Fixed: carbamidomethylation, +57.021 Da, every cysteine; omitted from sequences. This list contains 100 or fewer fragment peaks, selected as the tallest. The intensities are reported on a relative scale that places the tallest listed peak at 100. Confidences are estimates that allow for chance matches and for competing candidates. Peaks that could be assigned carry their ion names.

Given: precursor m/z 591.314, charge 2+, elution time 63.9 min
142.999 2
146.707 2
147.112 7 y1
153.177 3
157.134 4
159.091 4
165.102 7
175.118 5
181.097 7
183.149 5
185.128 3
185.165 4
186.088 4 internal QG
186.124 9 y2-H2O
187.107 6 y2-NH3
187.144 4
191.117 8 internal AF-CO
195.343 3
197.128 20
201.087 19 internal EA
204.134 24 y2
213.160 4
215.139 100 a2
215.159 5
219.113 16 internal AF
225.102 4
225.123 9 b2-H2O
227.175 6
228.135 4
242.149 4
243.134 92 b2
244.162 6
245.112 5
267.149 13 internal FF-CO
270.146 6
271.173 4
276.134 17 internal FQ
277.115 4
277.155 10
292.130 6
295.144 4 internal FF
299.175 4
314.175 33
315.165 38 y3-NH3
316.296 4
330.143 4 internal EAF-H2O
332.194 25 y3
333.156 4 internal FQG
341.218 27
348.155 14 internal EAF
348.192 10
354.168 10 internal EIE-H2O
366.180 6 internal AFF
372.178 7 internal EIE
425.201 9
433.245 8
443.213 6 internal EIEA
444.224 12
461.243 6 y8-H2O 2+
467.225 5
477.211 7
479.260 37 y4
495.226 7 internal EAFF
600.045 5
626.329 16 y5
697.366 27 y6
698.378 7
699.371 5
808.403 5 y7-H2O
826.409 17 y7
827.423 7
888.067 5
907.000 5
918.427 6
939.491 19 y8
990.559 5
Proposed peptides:
1. IEIEAFFQGK (firm)
Formula: C56H84N12O16
Explained intensity: 65%
Cleavages seen: 8 of 9
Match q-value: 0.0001
Organism: Madurella mycetomatis
Neutral mass: 1180.613 Da
Order taken from the database: I1-E2

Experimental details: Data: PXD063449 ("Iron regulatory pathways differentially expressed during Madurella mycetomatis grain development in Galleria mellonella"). Sample from Madurella mycetomatis. The sample: strain: MM55; material: mycelia; treatment: iron limitation; time: 7 days; medium: iron-deplete yeast nitrogen base with glucose and glutamine, pH 6.5; extract: SDS lysate, FASP tryptic digest. Protein digestion was performed with trypsin. Note that the data were acquired on Q Exactive with HCD fragmentation.